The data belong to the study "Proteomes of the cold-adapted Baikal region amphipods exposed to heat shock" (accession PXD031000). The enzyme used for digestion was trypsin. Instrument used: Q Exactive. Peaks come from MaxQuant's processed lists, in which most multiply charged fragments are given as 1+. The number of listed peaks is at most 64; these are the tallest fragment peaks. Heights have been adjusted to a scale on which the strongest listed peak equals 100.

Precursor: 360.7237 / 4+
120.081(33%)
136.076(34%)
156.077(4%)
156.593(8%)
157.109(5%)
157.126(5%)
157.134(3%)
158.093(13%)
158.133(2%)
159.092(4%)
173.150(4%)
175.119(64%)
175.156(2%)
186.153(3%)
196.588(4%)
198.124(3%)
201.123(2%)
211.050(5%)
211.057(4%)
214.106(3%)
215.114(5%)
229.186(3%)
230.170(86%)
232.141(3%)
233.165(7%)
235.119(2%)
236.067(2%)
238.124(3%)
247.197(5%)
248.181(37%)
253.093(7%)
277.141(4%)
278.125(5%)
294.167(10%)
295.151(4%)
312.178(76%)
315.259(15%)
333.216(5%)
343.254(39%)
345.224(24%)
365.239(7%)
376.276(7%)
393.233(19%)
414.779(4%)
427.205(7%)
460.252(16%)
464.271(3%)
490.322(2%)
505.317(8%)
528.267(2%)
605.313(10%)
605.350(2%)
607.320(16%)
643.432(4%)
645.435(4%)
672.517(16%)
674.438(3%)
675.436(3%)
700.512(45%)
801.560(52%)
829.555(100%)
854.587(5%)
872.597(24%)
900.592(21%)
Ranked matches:
1. [TMT6plex]-LK[TMT6plex]EAIDHR [high]
Elemental formula: C58[13C]8H112N16[15N]2O17
Theoretical neutral mass: 1438.8662 Da
Share of listed intensity explained: 64%
Cleavages seen: 7 of 7
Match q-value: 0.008
Residues the ladder does not order: none
Peak annotations:
| m/z | ion |
|---|---|
| 175.12 | y1 +R |
| 312.18 | y2 +H |
| 156.59 | y2^2+ |
| 427.21 | y3 +D |
| 214.11 | y3^2+ |
| 343.25 | b1 +[TMT6plex]-L |
| 700.51 | b2 +K[TMT6plex] |
| 829.56 | b3 +E |
| 900.59 | b4 +A |
| 157.11 | y1-H2O |
| 158.09 | y1-NH3 |
| 294.17 | y2-H2O |
| 295.15 | y2-NH3 |
| 315.26 | a1 |
| 672.52 | a2 |
| 801.56 | a3 |
| 872.60 | a4 |
| 253.09 | DH internal |
| 230.17 | intact tag |